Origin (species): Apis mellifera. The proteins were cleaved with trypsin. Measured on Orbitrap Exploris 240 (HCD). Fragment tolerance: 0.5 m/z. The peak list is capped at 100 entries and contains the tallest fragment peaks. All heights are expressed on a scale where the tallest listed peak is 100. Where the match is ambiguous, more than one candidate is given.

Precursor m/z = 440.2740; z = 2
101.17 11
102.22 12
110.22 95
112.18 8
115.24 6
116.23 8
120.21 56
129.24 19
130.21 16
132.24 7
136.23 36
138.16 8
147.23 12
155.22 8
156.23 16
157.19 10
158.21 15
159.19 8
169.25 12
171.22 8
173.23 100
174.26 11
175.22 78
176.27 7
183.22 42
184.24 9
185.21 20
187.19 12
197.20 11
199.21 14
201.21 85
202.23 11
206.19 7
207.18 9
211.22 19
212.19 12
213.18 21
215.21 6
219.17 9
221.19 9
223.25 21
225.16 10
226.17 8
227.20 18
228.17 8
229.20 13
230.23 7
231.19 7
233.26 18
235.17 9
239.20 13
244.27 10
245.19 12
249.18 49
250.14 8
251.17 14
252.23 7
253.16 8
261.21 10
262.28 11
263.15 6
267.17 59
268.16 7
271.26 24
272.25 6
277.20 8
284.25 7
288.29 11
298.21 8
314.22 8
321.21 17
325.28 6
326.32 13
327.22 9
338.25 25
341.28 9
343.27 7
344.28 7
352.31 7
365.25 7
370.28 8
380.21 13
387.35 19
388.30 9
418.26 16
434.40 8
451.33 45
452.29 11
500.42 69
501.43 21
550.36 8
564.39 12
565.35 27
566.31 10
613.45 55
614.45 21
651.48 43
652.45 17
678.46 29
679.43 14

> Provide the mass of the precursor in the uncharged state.
878.533 Da, where the mass equals 2 times (m/z − 1.00728).

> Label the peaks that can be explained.
- 175.22: y1 +R
- 288.29: y2 +I
- 387.35: y3 +V
- 500.42: y4 +I
- 613.45: y5 +I
- 267.17: b2 +[+42.0106]-SH
- 380.21: b3 +I
- 271.26: y2-NH3
- 370.28: y3-NH3
- 249.18: b2-H2O
- 239.20: a2
- 352.31: a3
- 110.22: Imm-H
- 501.43: y4 M+1
- 614.45: y5 M+1

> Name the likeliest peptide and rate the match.
1. [+42.0106]-SHIIVIR - high

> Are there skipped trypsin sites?
Zero missed sites.

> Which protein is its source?
N-acetyltransferase family 8 member 3 (726303, A0A7M7LKP2), residues 2 to 8.